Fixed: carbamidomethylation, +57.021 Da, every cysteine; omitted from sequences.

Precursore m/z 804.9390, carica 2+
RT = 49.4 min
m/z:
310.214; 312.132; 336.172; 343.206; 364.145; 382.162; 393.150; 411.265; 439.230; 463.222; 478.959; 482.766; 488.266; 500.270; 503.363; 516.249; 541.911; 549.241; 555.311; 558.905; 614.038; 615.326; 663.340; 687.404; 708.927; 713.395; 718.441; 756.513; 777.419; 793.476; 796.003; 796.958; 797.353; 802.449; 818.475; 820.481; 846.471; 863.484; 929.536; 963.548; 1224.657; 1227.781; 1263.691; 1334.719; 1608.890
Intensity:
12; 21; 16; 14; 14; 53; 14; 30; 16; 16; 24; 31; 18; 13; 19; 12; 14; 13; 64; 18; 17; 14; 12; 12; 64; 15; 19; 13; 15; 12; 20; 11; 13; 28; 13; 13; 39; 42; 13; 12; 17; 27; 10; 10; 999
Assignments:
  863.484 y8
  555.311 y10 2+ +FV
  1224.657 y11 +D
  663.340 y12 2+ +T
  500.270 b5
  488.266 y4-NH3
  687.404 y6-H2O
  1608.890 prec
Assignment: AIVTDFVASLSSSRR - fairly confident, 90%
Formula: C69H117N21O23
Calculated mass: 1607.8631 Da
Explained intensity: 62%
Bonds covered: 4 of 14
Neutral mass: 1607.863 Da
Stretches of unproven order: A1-V3, F6-V7, A8-R15

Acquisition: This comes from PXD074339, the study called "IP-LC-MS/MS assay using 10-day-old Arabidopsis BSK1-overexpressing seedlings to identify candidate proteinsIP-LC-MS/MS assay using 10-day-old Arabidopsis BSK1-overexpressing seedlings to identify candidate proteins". Sampled organism(s): Arabidopsis thaliana. Experimental condition: material: seedlings; time: 10 days; extract: anti-GFP immunoprecipitation. Proteins were subjected to digestion with trypsin. Fragment spectra were generated by CID and measured on timsTOF Pro.